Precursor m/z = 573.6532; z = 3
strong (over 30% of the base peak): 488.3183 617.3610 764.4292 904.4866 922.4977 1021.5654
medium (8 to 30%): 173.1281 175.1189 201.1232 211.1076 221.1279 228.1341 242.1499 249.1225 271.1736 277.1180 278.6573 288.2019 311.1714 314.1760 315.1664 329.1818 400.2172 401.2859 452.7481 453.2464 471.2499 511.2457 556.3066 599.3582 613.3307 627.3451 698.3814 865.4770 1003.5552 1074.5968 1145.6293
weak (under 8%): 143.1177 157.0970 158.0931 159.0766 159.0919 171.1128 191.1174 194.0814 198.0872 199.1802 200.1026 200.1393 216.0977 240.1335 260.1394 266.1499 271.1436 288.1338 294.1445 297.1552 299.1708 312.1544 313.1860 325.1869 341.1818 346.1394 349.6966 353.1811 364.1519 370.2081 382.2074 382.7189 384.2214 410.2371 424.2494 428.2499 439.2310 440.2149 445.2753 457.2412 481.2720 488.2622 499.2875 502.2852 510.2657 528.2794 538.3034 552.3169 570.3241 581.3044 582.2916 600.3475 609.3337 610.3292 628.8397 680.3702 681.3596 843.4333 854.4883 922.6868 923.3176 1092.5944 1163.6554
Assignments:
y1 +R	175.1189
y2 +L	288.2019
y3 +I	401.2859
y4 +S	488.3183
y5 +E	617.3610
y6 +F	764.4292
y6^2	382.7189
y7 +T	865.4770
y8 +G	922.4977
y9 +V	1021.5654
y10 +A	1092.5944
b2 +VQ	228.1341
b3 +S	315.1664
b4 +L	428.2499
b5 +Q	556.3066
b6 +A	627.3451
b7 +A	698.3814
y1-NH3	158.0931
y2-NH3	271.1736
y8-H2O	904.4866
y8-H2O^2	452.7481
y9-H2O	1003.5552
y9-H2O^2	502.2852
y10-H2O	1074.5968
y11-H2O	1145.6293
b2-NH3	211.1076
b3-H2O	297.1552
b4-H2O	410.2371
b5-H2O	538.3034
b6-H2O	609.3337
b7-H2O	680.3702
b7-NH3	681.3596
a2	200.1393
int. AV-CO	143.1177
int. VG	157.0970
int. GT	159.0766
int. AV	171.1128
int. SL-CO	173.1281
int. QS-H2O	198.0872
int. QA	200.1026
int. SL	201.1232
int. QS	216.0977
int. TF-CO	221.1279
int. LQ	242.1499
int. TF	249.1225
int. FE	277.1180
int. AAVG	299.1708
int. QSL-H2O	311.1714
int. LQA	313.1860
int. QSL	329.1818
int. FES-H2O	346.1394
int. FES	364.1519
int. QAAV	370.2081
int. LQAA	384.2214
int. SLQA	400.2172
int. QSLQ	457.2412
Candidates:
* VQSLQAAVGTFESILR (very strong, 99%)
Modifications: none; Calculated mass: 1717.9363 Da; Precursor error: +0.9 ppm; Bonds covered: 14 of 15; Protein: Cytoskeleton-associated protein 4 (Ckap4, D3ZH41); Organism: Rattus norvegicus; Neutral mass: 1717.938 Da

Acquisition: Origin (species): Rattus norvegicus. Protease for the digest: trypsin. The instrument in this experiment was Q Exactive; ions were fragmented by HCD.